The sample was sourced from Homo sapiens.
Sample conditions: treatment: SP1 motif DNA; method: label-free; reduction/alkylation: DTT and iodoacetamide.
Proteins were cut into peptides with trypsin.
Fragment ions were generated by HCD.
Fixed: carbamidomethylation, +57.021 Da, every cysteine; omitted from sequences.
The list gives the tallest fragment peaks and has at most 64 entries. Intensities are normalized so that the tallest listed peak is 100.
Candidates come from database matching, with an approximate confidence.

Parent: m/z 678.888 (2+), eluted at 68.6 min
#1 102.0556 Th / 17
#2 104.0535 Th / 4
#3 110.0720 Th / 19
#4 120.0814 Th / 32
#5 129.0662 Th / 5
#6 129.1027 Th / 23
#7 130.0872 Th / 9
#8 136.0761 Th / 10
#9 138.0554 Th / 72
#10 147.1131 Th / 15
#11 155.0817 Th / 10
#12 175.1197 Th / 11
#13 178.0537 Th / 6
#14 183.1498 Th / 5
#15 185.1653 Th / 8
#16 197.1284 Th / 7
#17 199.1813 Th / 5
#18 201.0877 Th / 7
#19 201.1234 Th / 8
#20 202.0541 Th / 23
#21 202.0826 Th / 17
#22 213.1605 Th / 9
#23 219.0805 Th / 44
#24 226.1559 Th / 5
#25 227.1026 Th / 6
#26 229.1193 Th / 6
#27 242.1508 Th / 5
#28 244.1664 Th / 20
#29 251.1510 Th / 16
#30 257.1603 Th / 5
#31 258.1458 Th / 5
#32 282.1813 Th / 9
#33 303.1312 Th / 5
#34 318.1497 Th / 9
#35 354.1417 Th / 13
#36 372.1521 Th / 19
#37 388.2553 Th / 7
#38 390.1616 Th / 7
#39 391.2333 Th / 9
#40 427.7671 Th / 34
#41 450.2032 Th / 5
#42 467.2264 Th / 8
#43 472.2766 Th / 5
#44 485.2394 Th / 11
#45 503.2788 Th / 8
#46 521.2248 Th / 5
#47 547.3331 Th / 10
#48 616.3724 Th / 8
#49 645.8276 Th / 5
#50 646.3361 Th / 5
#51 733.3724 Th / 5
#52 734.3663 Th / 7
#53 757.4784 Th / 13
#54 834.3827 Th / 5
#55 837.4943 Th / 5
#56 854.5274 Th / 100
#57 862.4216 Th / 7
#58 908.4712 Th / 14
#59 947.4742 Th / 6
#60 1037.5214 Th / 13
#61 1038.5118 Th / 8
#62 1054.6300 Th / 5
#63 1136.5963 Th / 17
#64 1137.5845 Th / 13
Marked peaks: y7 (854.5274) | y7 2+ (427.7671) | imm F (120.0814) | b4-H2O (372.1521) | b2 (202.0826) | b10-NH3 (1037.5214) | y6 (757.4784) | b5-H2O (485.2394) | y1 (175.1197) | y4 (547.3331) | b4 (390.1616) | b3 (303.1312) | y7-NH3 (837.4943)
Call: SNTSLPPLPFKR (confidence 99%)
Mods: none | Elemental formula: C62H101N17O17 | Explained intensity: 33% | From protein: Proliferation marker protein Ki-67 (MKI67, P46013) | Protein positions: 2987-2998